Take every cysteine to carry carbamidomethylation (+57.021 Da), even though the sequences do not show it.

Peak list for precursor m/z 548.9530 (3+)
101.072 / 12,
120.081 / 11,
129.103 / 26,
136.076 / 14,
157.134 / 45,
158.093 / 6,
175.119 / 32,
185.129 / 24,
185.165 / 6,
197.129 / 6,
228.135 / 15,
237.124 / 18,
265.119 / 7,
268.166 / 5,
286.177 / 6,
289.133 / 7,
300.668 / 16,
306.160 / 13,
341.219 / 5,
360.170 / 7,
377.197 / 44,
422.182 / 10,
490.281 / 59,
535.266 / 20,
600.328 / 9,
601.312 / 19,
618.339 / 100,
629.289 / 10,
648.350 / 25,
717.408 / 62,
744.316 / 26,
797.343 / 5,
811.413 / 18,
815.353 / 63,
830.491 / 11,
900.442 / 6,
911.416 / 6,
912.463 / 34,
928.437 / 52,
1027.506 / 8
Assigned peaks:
175.12: y1 +R
306.16: y2 +M
377.20: y3 +A
490.28: y4 +I
618.34: y5 +Q
717.41: y6 +V
830.49: y7 +L
629.29: b6
744.32: b7 +D
815.35: b8 +A
928.44: b9 +L
1027.51: b10 +V
158.09: y1-17
289.13: y2-17
360.17: y3-17
601.31: y5-17
797.34: b8-18
911.42: b9-17
900.44: a9
157.13: AL-28 internal
185.13: AL internal
228.14: VQ internal
341.22: LVQ internal
101.07: imm(Q)
Peptide candidates: {"KQGEADDALVQIAMR": "near certain"}
Mods: none | Molecular formula: C68H117N21O24S | Calculated mass: 1643.8301 Da | Intensity explained: 73% | Order taken from the database: K1-D6

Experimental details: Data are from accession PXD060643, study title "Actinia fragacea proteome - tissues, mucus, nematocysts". The specimen is from Actinia fragacea. Recorded for this sample: extract: SDT buffer protein extract, trypsin digest. The proteins were cleaved with trypsin. MS2 spectra: HCD, acquired on Q Exactive HF.